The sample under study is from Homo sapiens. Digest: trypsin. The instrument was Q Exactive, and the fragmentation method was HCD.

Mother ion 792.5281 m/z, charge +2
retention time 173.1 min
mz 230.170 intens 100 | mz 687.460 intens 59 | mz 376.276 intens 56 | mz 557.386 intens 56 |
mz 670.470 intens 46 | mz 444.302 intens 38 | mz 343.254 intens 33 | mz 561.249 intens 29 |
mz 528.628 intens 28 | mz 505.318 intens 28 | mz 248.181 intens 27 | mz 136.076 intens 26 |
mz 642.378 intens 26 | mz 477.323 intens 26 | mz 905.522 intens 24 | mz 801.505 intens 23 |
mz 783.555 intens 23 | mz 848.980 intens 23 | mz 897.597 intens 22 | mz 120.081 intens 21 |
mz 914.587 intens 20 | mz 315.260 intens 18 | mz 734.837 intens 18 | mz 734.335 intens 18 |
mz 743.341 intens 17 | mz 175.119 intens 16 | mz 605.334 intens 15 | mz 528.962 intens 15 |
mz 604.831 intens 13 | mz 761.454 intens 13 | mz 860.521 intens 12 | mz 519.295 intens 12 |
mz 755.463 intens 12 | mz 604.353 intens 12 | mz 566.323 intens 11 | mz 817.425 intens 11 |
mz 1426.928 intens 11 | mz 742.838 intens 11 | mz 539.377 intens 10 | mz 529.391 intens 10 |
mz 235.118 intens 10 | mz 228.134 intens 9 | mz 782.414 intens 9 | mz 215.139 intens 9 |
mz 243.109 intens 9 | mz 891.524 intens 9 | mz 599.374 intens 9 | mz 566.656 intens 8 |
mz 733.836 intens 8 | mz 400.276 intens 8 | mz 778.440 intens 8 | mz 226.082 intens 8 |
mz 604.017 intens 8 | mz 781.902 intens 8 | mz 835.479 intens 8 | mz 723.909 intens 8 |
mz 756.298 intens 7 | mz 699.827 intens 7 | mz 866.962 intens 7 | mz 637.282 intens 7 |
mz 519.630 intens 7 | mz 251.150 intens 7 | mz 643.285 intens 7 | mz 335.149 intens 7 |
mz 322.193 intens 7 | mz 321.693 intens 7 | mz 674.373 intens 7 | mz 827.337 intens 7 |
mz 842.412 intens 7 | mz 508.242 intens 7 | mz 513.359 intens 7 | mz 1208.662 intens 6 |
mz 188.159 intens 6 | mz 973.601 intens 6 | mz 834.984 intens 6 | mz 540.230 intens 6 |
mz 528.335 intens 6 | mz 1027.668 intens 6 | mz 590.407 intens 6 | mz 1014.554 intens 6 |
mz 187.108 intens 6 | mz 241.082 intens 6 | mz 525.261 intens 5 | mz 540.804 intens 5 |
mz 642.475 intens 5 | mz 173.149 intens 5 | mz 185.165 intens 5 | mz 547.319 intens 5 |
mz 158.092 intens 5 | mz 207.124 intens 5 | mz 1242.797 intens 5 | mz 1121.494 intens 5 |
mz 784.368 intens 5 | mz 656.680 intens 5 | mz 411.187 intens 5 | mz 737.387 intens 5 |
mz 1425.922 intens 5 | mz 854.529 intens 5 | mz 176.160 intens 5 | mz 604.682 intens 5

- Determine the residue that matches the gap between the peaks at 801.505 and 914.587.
  Delta = 113.082; match: leucine or isoleucine (L/I) (residue mass 113.084).

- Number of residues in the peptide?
  Peptide length = 10 residues.

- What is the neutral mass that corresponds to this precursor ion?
  1583.042 Da, calculated as (m/z − 1.00728) × 2.

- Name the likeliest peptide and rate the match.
  (+229.16)-LTLILNPLTK(+229.16)
ID confidence: 99%
Also possible: none

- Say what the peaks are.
  230.170 -> intact tag; 315.260 -> a(1); 343.254 -> b(1); 376.276 -> y(1); 444.302 -> b(2); 477.323 -> y(2); 529.391 -> a(3); 539.377 -> b(3)-H2O; 557.386 -> b(3); 590.407 -> y(3); 642.475 -> a(4); 670.470 -> b(4); 687.460 -> y(4); 783.555 -> b(5); 801.505 -> y(5); 897.597 -> b(6); 914.587 -> y(6); 1027.668 -> y(7)

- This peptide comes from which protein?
  NADH-ubiquinone oxidoreductase chain 4 (MT-ND4, P03905), residues 246 to 255.

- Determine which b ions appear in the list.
  b1, b2, b3, b4, b5 and b6.